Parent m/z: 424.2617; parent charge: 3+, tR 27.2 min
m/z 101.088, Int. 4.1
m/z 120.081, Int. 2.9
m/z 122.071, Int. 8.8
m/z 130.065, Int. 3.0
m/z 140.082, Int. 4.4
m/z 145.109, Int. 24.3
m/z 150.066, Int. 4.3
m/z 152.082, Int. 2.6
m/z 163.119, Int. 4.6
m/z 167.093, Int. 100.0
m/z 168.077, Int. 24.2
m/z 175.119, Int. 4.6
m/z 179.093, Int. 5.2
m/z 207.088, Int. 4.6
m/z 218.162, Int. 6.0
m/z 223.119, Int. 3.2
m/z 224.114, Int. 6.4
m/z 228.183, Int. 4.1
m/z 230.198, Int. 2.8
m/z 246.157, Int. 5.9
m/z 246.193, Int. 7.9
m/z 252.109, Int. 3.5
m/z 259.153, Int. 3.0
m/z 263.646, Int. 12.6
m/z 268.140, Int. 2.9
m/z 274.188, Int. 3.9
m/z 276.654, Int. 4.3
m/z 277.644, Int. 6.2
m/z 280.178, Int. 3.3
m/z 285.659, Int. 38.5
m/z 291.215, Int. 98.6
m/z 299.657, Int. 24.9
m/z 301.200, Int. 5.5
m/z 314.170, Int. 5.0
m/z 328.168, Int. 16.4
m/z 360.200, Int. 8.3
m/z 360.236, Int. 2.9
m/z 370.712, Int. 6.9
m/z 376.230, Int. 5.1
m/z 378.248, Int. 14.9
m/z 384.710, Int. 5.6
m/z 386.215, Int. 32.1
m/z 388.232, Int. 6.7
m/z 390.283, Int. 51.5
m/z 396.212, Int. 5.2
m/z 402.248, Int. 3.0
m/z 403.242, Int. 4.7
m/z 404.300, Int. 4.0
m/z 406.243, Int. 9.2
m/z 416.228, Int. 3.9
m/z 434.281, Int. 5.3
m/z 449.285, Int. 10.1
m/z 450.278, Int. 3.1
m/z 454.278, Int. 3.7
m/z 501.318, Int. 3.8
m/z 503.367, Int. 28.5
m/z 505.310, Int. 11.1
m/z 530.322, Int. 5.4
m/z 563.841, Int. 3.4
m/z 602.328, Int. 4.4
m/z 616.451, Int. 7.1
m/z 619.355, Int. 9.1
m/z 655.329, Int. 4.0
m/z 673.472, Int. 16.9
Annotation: 291.215 y1 +K(+144.10), 390.283 y2 +V, 503.367 y3 +L, 616.451 y4 +L, 673.472 y5 +G, 434.281 y6++ +H(+57.02), 246.157 b1 +(+144.10)-T, 299.657 b4++ +GTH(+57.02), 655.329 b5 +G, 328.168 b5++, 384.710 b6++ +L, 274.188 y1-NH3, 386.215 b3-H2O, 218.162 a1, 376.230 a3, 224.114 internal-H(+57.02)G-CO, 252.109 internal-H(+57.02)G, 145.109 intact tag
Sequences that fit:
- (+144.10)-TGTH(+57.02)GLLVK(+144.10) (0.75)
- another sequence or form (0.25)

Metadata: The analysed material came from Homo sapiens. Sample conditions: material: brain vessel tissue; groups in itraq mix: control and three intracranial aneurysm subgroups (pooled). Enzyme: trypsin. The instrument in this experiment was LTQ Orbitrap; ions were fragmented by HCD.